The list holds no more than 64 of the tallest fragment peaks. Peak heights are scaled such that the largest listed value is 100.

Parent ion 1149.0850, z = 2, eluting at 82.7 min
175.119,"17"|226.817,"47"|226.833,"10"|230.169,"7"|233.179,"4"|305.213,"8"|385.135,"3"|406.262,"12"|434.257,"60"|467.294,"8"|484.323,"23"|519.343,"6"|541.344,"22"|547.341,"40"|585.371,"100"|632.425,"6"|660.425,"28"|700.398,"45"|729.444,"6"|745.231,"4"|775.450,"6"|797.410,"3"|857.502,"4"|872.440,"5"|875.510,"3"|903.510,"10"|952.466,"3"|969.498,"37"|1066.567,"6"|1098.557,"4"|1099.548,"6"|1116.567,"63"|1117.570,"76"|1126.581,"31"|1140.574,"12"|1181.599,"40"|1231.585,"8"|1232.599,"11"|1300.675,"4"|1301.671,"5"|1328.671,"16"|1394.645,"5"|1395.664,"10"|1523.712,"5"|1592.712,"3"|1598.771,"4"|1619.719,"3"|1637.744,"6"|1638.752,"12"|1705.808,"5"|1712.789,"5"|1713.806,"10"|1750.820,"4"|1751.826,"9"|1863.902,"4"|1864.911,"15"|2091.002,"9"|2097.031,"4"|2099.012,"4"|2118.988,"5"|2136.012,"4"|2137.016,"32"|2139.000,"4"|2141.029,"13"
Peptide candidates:
#1 [TMTpro]-ELLS[Formyl]QYDFPGDDTPIVR | 0.90
Theoretical neutral mass: 2296.1548 Da | Explained intensity: 72% | Observed mass: 2296.155 Da
Annotated peaks: 585.37 -> y5, 1117.57 -> y10 isotope, 1116.57 -> y10, 434.26 -> b1, 700.40 -> y6, 547.34 -> b2, 1181.60 -> b7, 969.50 -> y9, 660.43 -> b3, 484.32 -> y4, 175.12 -> y1, 1328.67 -> b8, 406.26 -> a1, 1140.57 -> prec-NH3 2+, 1232.60 -> y11 isotope, 1713.81 -> b12 isotope, 903.51 -> b5, 467.29 -> y4-NH3, 305.21 -> intact tag, 1231.59 -> y11, 519.34 -> a2, 632.43 -> a3, 1637.74 -> y14, 775.45 -> b4, 1066.57 -> b6, 1099.55 -> y10-NH3, 1712.79 -> b12, 1394.65 -> y12, 872.44 -> y8, 1301.67 -> a8 isotope, 1300.68 -> a8, 1750.82 -> y15, 1863.90 -> y16, 1098.56 -> y10-H2O, 952.47 -> y9-NH3, 385.14 -> internal-PGDD, 875.51 -> a5, 797.41 -> y7-H2O, 1619.72 -> y14-H2O

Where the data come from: Enzyme: trypsin. Measurements were performed with Orbitrap Fusion Lumos as the instrument.